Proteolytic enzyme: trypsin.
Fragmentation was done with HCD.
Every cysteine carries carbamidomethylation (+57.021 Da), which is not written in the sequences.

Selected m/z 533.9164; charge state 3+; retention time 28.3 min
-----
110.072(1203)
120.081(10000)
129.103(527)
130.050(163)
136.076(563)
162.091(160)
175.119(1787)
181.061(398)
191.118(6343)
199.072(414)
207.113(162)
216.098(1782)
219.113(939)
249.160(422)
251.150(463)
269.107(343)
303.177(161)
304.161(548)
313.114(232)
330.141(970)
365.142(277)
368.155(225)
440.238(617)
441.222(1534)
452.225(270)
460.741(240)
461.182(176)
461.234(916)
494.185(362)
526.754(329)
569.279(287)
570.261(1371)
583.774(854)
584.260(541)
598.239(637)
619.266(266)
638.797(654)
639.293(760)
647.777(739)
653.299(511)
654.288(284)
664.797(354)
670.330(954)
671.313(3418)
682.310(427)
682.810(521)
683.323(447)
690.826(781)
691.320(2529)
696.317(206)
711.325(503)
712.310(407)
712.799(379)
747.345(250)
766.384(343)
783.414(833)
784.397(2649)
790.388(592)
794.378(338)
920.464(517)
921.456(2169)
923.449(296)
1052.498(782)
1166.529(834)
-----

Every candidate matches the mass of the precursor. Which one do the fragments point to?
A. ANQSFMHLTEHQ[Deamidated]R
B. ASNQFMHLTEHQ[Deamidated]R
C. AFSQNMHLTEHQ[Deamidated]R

Which one? C, AFSQNMHLTEHQ[Deamidated]R. b and y ions matched: 10 for A, 10 for B and 13 for C.

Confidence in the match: 0.99
Labelled peaks:
110.072: imm H
120.081: imm F
175.119: y1
191.118: a2
216.098: int SQ
219.113: b2
251.150: int HL
269.107: int MH
304.161: y2
330.141: int SQN
368.155: int TEH
441.222: y3
452.225: y7-H2O++
461.182: int SQNM
461.234: y7++
526.754: y8++
570.261: y4
583.774: y9++
638.797: y10-H2O++
639.293: y10-NH3++
653.299: y5-H2O
654.288: y5-NH3
671.313: y5
682.310: y11-H2O++
682.810: y11-NH3++
691.320: y11++
766.384: y6-H2O
784.397: y6
921.456: y7
1052.498: y8